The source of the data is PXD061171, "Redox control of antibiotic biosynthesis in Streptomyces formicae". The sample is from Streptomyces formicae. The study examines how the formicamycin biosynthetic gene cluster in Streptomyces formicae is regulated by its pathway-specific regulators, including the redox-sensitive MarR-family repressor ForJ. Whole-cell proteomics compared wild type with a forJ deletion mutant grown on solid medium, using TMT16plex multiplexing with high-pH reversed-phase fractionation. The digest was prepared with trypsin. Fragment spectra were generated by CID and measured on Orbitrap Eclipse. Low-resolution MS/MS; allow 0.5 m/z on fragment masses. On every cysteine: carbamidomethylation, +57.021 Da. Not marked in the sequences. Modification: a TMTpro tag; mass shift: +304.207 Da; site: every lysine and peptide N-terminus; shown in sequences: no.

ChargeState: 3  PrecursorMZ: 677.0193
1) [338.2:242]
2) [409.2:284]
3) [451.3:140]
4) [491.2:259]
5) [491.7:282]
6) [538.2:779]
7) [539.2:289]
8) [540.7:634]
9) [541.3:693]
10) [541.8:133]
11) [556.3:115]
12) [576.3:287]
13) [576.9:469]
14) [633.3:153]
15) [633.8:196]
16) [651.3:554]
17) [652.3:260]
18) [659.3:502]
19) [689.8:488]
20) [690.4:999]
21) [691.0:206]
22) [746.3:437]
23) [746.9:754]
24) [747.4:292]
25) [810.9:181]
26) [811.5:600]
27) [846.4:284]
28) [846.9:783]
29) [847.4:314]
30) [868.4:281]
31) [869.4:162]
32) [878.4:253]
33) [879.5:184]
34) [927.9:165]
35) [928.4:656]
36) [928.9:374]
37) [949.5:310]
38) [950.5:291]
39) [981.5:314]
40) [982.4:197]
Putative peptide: AMMDDLVANLLEAYR
Estimated probability: 0.99
Other candidates: none found
Elemental formula: C82[13C]7H146N20[15N]2O27S2
Monoisotopic mass: 2028.0345 Da
Bonds covered: 9 of 14
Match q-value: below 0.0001
Source protein: Peptidase, M13 family (PepO) (KY5_7856, A0A291QN07)
Protein positions: 353-367
Protein's organism: Streptomyces formicae
Observed mass: 2028.036 Da
Order taken from the database: A1-D5, N9-L10
Fragment matches: 338.2 -> y2+ | 409.2 -> y3+ | 538.2 -> y4+ | 651.3 -> y5+ | 878.4 -> y7+ | 949.5 -> y8+ | 868.4 -> b5+ | 981.5 -> b6+ | 491.2 -> b6++ | 541.3 -> b7++ | 576.3 -> b8++ | 690.4 -> b10++ | 746.9 -> b11++ | 810.9 -> b12++ | 846.9 -> b13++ | 928.4 -> b14++ | 633.3 -> b9++ or y5-H2O+ | 539.2 -> y4+ iso1 | 652.3 -> y5+ iso1 | 869.4 -> b5+ iso1 | 879.5 -> y7+ iso1 | 982.4 -> b6+ iso1